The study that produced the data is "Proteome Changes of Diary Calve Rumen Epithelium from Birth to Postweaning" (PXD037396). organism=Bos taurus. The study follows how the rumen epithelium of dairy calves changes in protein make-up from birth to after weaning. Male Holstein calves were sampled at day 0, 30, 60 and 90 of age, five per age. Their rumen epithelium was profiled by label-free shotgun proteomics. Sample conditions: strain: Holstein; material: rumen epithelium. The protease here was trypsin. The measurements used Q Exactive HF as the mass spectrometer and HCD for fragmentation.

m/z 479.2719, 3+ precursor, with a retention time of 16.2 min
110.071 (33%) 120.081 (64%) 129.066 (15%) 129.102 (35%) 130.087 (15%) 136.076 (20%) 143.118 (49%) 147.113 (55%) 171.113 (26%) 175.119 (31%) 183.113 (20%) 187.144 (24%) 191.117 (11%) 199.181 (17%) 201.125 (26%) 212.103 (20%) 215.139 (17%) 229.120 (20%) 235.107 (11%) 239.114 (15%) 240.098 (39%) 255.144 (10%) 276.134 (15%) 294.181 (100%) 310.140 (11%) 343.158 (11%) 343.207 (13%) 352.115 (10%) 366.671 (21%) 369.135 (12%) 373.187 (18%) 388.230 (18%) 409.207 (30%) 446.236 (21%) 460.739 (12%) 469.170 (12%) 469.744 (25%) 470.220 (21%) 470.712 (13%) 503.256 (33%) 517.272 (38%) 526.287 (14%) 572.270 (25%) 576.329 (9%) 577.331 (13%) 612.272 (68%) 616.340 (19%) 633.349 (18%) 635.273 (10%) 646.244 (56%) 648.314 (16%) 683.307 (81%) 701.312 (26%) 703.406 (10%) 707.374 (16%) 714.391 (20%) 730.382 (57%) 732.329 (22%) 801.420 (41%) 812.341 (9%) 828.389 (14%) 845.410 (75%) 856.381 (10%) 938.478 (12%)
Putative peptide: AVTLLHSHTITSR
Conf.: 99%
Alternatives: none
Explained intensity: 18% | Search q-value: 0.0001 | Precursor neutral mass: 1434.794 Da
Peaks accounted for:
  110.071 immonium H
  143.118 a2
  171.113 b2
  175.119 y1
  460.739 y8-H2O 2+
  469.744 y8 2+
  526.287 y9 2+
  577.331 y5
  633.349 y11 2+
  714.391 y6
  801.420 y7
  938.478 y8